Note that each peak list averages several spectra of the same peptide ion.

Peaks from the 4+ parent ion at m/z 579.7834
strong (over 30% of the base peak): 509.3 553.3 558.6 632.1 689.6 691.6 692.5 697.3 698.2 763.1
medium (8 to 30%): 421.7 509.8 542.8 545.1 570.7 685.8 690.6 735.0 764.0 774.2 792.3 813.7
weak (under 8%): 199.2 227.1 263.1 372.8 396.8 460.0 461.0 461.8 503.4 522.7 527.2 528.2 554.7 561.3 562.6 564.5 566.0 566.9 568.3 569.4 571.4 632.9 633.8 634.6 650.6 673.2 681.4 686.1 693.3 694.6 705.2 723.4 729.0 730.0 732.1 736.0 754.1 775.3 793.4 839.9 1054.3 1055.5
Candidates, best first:
1) LLGDEYTFDFPPHHC[Carbamidomethyl]VIQK: 0.99
Modified residues: carbamidomethylation on C15 | Theoretical neutral mass: 2315.1045 Da | Bond coverage: 9 of 18 | From protein: Sarcosine dehydrogenase, mitochondrial (Sardh, Q64380) | Location: 542-560 | Protein's organism: Rattus norvegicus | Order not fixed by the main ion series: G3-E5, P12-K19
What each peak is: y8^2+ = 509.8; y9^2+ = 558.6; y10^2+ = 632.1; y10^3+ = 421.7; y11^2+ = 689.6; y12^2+ = 763.1; y12^3+ = 509.3; y13^2+ = 813.7; y13^3+ = 542.8; y17^3+ = 697.3; y18^3+ = 735.0; b2 = 227.1; b5 = 528.2; b7 = 792.3; b9 = 1054.3; b7-H2O = 774.2; a2 = 199.2; b7-H2O iso1 = 775.3; b7 iso1 = 793.4; b9 iso1 = 1055.5

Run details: The sample was obtained from Rattus norvegicus. Fragmentation used: CID. Fragment tolerance: 0.5 m/z.